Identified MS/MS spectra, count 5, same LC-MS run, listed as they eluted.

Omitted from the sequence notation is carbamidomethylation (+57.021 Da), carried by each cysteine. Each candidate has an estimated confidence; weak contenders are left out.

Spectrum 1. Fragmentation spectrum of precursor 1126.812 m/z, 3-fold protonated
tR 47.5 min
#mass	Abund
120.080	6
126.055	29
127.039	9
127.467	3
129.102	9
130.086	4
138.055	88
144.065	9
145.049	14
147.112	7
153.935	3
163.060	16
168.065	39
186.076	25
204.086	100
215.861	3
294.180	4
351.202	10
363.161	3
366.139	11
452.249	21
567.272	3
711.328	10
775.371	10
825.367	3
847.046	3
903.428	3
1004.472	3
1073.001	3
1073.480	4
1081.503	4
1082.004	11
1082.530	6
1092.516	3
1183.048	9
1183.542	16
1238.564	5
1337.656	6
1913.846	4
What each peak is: 147.112 is y_1; 294.180 is y_2; 351.202 is y_3; 452.249 is y_4; 567.272 is y_5; 711.328 is y_7; 825.367 is y_8; 775.371 is b_6; 903.428 is b_7; 1004.472 is b_8; 1238.564 is b_10; 1337.656 is b_11; 129.102 is y_1-18; 130.086 is y_1-17; 138.055 is HexNAc fragment; 144.065 is HexNAc fragment; 168.065 is HexNAc-2H2O; 186.076 is HexNAc-H2O; 204.086 is HexNAc; 366.139 is HexHexNAc; 1081.503 is Y0^2; 1183.048 is Y1^2; 120.080 is F immonium; 1082.004 is Y0^2+i; 1183.542 is Y1^2+i
Peptide: NLFREDQTSFVN[Glycan:HexNAc2Hex5]GSDTGFK (probable, 90%)
Modified residues: an N-glycan of composition HexNAc2Hex5 on N12; Calculated mass: 3377.4305 Da; Share of listed intensity explained: 80%

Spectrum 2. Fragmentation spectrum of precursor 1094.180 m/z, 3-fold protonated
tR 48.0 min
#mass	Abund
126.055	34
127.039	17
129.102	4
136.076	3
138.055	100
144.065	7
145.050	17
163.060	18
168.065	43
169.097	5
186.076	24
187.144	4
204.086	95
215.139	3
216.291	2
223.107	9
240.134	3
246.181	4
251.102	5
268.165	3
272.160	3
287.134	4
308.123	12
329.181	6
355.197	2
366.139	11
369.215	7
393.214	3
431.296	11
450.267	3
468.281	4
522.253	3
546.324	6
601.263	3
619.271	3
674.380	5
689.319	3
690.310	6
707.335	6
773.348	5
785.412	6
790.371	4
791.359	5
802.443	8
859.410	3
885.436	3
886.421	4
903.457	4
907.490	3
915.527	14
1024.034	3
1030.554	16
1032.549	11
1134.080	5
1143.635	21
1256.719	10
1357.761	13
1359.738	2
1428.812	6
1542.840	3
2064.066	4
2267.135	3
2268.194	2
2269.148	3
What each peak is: 246.181 is y_2; 431.296 is y_4; 546.324 is y_5; 674.380 is y_6; 802.443 is y_7; 915.527 is y_8; 1030.554 is y_9; 1143.635 is y_10; 1256.719 is y_11; 1357.761 is y_12; 1428.812 is y_13; 1542.840 is y_14; 907.490 is y_17^2; 251.102 is b_2; 308.123 is b_3; 522.253 is b_5; 707.335 is b_7; 129.102 is y_1-18; 329.181 is y_6-17^2; 785.412 is y_7-17; 393.214 is y_7-17^2; 619.271 is b_6-17; 689.319 is b_7-18; 690.310 is b_7-17; 790.371 is b_8-18; 791.359 is b_8-17; 903.457 is b_9-18; 223.107 is a_2; 138.055 is HexNAc fragment; 144.065 is HexNAc fragment; 168.065 is HexNAc-2H2O; 186.076 is HexNAc-H2O; 204.086 is HexNAc; 366.139 is HexHexNAc; 1032.549 is Y0^2; 1134.080 is Y1^2; 2064.066 is Y0; 187.144 is int LT-28; 215.139 is int LT; 272.160 is int GLT; 287.134 is int TNA; 136.076 is Y immonium
Peptide: SYGLTN[Glycan:HexNAc2Hex5]ATIIDIQQDGKVK (probable, 90%)
Modified residues: an N-glycan of composition HexNAc2Hex5 on N6; Calculated mass: 3279.5128 Da; Share of listed intensity explained: 78%

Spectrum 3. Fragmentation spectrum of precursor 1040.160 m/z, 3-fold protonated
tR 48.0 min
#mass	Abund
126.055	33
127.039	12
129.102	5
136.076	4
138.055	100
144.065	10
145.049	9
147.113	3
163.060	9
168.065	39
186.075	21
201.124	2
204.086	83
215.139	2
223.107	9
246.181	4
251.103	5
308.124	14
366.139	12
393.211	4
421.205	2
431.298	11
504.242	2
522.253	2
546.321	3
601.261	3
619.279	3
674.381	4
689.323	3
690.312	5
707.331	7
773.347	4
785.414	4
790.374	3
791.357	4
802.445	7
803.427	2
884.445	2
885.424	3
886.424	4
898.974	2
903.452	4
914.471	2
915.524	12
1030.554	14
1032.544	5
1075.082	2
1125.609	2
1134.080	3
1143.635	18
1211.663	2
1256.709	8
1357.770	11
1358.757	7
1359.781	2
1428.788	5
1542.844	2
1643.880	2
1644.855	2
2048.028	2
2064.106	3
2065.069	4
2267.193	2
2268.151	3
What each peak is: 147.113 is y_1; 246.181 is y_2; 431.298 is y_4; 546.321 is y_5; 674.381 is y_6; 802.445 is y_7; 915.524 is y_8; 1030.554 is y_9; 1143.635 is y_10; 1256.709 is y_11; 1357.770 is y_12; 1428.788 is y_13; 1542.844 is y_14; 1643.880 is y_15; 251.103 is b_2; 308.124 is b_3; 421.205 is b_4; 522.253 is b_5; 707.331 is b_7; 129.102 is y_1-18; 785.414 is y_7-17; 393.211 is y_7-17^2; 1125.609 is y_10-18; 898.974 is y_17-17^2; 504.242 is b_5-18; 619.279 is b_6-17; 689.323 is b_7-18; 690.312 is b_7-17; 790.374 is b_8-18; 791.357 is b_8-17; 903.452 is b_9-18; 223.107 is a_2; 138.055 is HexNAc fragment; 144.065 is HexNAc fragment; 168.065 is HexNAc-2H2O; 186.075 is HexNAc-H2O; 204.086 is HexNAc; 366.139 is HexHexNAc; 1032.544 is Y0^2; 1134.080 is Y1^2; 2064.106 is Y0; 2267.193 is Y1; 215.139 is int LT; 136.076 is Y immonium
Peptide: SYGLTN[Glycan:HexNAc2Hex4]ATIIDIQQDGKVK (probable, 90%)
Modified residues: an N-glycan of composition HexNAc2Hex4 on N6; Calculated mass: 3117.4599 Da; Share of listed intensity explained: 81%

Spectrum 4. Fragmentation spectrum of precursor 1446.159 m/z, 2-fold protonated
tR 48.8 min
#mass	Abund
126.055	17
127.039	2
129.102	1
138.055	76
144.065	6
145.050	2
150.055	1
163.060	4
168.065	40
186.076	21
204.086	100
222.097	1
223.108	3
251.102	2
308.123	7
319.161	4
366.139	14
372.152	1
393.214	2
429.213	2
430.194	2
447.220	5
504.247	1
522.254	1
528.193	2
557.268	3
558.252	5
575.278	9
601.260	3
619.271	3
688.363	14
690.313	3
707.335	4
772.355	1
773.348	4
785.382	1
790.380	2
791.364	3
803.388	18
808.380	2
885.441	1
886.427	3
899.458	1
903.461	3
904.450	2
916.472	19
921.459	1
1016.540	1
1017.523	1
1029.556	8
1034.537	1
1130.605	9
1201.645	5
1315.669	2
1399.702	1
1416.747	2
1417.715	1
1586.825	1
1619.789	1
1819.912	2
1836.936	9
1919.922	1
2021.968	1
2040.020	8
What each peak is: 319.161 is y_3; 447.220 is y_4; 575.278 is y_5; 688.363 is y_6; 803.388 is y_7; 916.472 is y_8; 1029.556 is y_9; 1130.605 is y_10; 1201.645 is y_11; 1315.669 is y_12; 1416.747 is y_13; 1586.825 is y_15; 251.102 is b_2; 308.123 is b_3; 522.254 is b_5; 707.335 is b_7; 808.380 is b_8; 921.459 is b_9; 129.102 is y_1-18; 429.213 is y_4-18; 430.194 is y_4-17; 557.268 is y_5-18; 558.252 is y_5-17; 785.382 is y_7-18; 1399.702 is y_13-17; 504.247 is b_5-18; 619.271 is b_6-17; 690.313 is b_7-17; 790.380 is b_8-18; 791.364 is b_8-17; 903.461 is b_9-18; 904.450 is b_9-17; 1016.540 is b_10-18; 1017.523 is b_10-17; 223.108 is a_2; 138.055 is HexNAc fragment; 144.065 is HexNAc fragment; 168.065 is HexNAc-2H2O; 186.076 is HexNAc-H2O; 204.086 is HexNAc; 366.139 is HexHexNAc; 528.193 is Hex2HexNAc; 1836.936 is Y0; 2040.020 is Y1; 372.152 is int QQD
Peptide: SYGLTN[Glycan:HexNAc2Hex4]ATIIDIQQDGK (probable, 90%)
Modified residues: an N-glycan of composition HexNAc2Hex4 on N6; Calculated mass: 2890.2965 Da; Share of listed intensity explained: 89%

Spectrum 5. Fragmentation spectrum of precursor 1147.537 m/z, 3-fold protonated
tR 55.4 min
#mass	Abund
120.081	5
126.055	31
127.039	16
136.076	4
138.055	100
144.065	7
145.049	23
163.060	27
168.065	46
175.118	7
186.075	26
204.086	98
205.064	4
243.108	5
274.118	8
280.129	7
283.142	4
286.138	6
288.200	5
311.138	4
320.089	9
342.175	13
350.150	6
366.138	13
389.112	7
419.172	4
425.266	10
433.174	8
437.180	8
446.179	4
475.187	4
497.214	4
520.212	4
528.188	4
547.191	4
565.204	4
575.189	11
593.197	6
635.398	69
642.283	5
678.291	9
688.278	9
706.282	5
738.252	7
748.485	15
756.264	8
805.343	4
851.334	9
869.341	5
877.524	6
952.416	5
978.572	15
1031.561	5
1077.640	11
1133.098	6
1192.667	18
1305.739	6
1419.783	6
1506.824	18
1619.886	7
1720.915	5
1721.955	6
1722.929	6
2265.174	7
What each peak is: 175.118 is y_1; 288.200 is y_2; 425.266 is y_3; 635.398 is y_5; 748.485 is y_6; 877.524 is y_7; 978.572 is y_8; 1077.640 is y_9; 1192.667 is y_10; 1305.739 is y_11; 1419.783 is y_12; 1506.824 is y_13; 243.108 is b_3; 342.175 is b_4; 138.055 is HexNAc fragment; 144.065 is HexNAc fragment; 168.065 is HexNAc-2H2O; 186.075 is HexNAc-H2O; 204.086 is HexNAc; 366.138 is HexHexNAc; 528.188 is Hex2HexNAc; 1031.561 is Y0^2; 1133.098 is Y1^2
Peptide: GAN[Glycan:HexNAc2Hex6]VTLSNIDVTEIPIHIR (probable, 90%)
Modified residues: an N-glycan of composition HexNAc2Hex6 on N3; Calculated mass: 3439.5975 Da; Share of listed intensity explained: 62%

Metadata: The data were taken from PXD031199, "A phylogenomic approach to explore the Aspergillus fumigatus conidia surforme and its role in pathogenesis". Trypsin shaving of 1e9 conidia for 5 min at 37 C, filtered, acidified, dried; nanoLC (C18, 90 min gradient) on Q Exactive HF, Top15 DDA, positive mode. Conditions of this sample: material: conidial surface peptides (trypsin shaving); medium: potato dextrose agar. Proteins were cut into peptides with trypsin. Run on Q Exactive HF.